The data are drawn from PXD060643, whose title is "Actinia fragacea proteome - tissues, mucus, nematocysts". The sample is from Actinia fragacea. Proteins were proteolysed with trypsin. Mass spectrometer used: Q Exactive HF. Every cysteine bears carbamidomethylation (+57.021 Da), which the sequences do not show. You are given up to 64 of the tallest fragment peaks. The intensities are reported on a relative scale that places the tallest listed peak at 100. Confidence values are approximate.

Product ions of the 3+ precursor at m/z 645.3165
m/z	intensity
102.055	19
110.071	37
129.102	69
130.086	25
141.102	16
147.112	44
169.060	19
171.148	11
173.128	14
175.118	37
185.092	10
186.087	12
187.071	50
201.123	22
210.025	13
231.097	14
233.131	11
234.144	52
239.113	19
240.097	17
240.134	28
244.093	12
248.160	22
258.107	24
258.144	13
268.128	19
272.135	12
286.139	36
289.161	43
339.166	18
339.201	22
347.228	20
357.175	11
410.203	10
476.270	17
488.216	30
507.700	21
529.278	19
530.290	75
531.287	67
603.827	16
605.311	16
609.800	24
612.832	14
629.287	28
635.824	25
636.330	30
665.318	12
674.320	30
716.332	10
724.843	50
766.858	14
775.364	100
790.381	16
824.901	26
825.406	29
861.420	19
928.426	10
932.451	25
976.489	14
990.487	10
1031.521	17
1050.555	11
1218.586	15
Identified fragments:
ion	m/z
y13(2+)	775.36
y1-H2O	129.10
y2	234.14
y12(2+)	724.84
b2	187.07
y1	147.11
b3	286.14
y11(2+)	674.32
y14(2+)+i	825.41
y14(2+)	824.90
y1-NH3	130.09
y10(2+)	609.80
y3	347.23
a1	102.06
b3-H2O	268.13
b2-H2O	169.06
y4	476.27
y5	605.31
y10	1218.59
y13-NH3(2+)	766.86
y8	976.49
a3	258.14
b12(2+)	665.32
Best match: EGVVTTENQDQKEEISK - 99%
Calculated mass: 1932.9276 Da; Cleavages seen: 12 of 16; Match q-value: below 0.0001; Protein: Heat shock protein 75 kDa, mitochondrial (LOC116299995, A0A6P8IBD2); Location: 474-490; Neutral mass: 1932.928 Da; Stretches of unproven order: E1-G2, N8-Q9, D10-K12